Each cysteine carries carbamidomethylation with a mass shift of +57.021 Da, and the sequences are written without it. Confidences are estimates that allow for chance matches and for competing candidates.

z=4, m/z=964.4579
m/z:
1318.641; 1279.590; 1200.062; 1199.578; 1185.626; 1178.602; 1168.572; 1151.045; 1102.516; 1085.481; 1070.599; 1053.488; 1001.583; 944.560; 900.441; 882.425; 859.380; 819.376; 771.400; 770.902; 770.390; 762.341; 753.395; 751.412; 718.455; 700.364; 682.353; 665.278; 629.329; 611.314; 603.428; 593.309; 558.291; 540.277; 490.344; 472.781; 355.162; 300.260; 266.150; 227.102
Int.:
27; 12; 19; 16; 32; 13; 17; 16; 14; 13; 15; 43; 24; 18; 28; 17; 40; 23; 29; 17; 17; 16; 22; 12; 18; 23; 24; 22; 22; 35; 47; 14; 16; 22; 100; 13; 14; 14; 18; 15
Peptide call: TAATAAAAAAEPPAPPPPPPPEEDPEQDS[Phospho]GPEDLPLVR[Label:13C(6)]
Confidence: 90%
Other candidates: none
Elemental formula: C159[13C]6H255N42O62P
Calculated monoisotopic mass: 3853.8031 Da
Precursor mass error: -0.2 ppm
Intensity explained: 79%
Protein match: Retinoblastoma-associated protein (RB1, P06400)
Neutral mass: 3853.802 Da
What each peak is: y4 (490.344), y5 (603.428), b8-H2O (611.314), y11-H3PO4 (1185.626), b10 (771.400), b11 (900.441), b9-H2O (682.353), y9 (1001.583), b9 (700.364), y14^2+ (819.376), b7-H2O (540.277), b10-H2O (753.395), internal PPPEED (665.278), b8 (629.329), y21^2+ (1200.062), y8 (944.560), internal PPA (266.150), y6 (718.455), b11-H2O (882.425), y14-H3PO4^2+ (770.390), y10 (1168.572), b7 (558.291), y21-H3PO4^2+ (1151.045), y22-H3PO4^2+ (1199.578), y13-NH3^2+ (762.341), y10-H3PO4 (1070.599), internal EP (227.102), internal PEQ (355.162), y11-H3PO4^2+ (593.309), y20-H3PO4^2+ (1102.516), y8^2+ (472.781)

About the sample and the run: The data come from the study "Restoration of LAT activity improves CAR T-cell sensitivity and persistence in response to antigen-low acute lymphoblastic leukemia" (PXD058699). The sample is from Homo sapiens. Sample details: strain: Jurkat (CD22BBz CAR clone) co-incubated with NALM6; material: cells; time: 15 min co-incubation; extract: phosphopeptides (TiO2 and Fe-NTA enrichment); fraction: high pH fraction 5. Digestion of the proteins employed trypsin. MS2 spectra: HCD, acquired on Q Exactive HF-X.